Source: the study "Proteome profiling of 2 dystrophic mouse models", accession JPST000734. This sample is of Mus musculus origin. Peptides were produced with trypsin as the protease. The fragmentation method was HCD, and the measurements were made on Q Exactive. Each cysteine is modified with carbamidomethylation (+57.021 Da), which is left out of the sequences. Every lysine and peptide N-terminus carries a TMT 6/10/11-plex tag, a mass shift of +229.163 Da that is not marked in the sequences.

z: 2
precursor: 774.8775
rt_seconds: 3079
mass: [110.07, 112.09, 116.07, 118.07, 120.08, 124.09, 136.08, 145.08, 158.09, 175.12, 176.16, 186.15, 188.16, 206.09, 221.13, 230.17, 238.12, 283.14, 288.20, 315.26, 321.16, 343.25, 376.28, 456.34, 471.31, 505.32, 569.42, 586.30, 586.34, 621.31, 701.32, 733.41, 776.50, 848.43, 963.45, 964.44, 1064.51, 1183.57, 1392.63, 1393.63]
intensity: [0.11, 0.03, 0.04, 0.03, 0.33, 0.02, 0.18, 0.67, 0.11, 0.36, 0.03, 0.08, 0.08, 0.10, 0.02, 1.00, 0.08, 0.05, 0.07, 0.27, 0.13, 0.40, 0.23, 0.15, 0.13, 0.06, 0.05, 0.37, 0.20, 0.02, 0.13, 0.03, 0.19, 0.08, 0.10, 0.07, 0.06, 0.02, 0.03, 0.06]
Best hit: IQDFN(deam)DTFYR (confident, 99%)
Elemental formula: C68[13C]4H102N15[15N]O22
Error: -3.5 ppm
Matched intensity: 63%
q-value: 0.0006
Protein: NEDD8-activating enzyme E1 catalytic subunit (Uba3, Q8C878)
Position in protein: 148-157
Protein's organism: Mus musculus
Order not shown by the fragments: F8-Y9
Ion assignments: 175.12 [y1 +R], 586.30 [y4 +TFY], 701.32 [y5 +D], 343.25 [b1 +I], 471.31 [b2 +Q], 586.34 [b3 +D], 733.41 [b4 +F], 848.43 [b5 +N(deam)], 963.45 [b6 +D], 1064.51 [b7 +T], 158.09 [y1-NH3], 321.16 [y2-NH3], 315.26 [a1], 112.09 [Imm-R-NH3], 120.08 [Imm-F], 136.08 [Imm-Y], 230.17 [whole tag]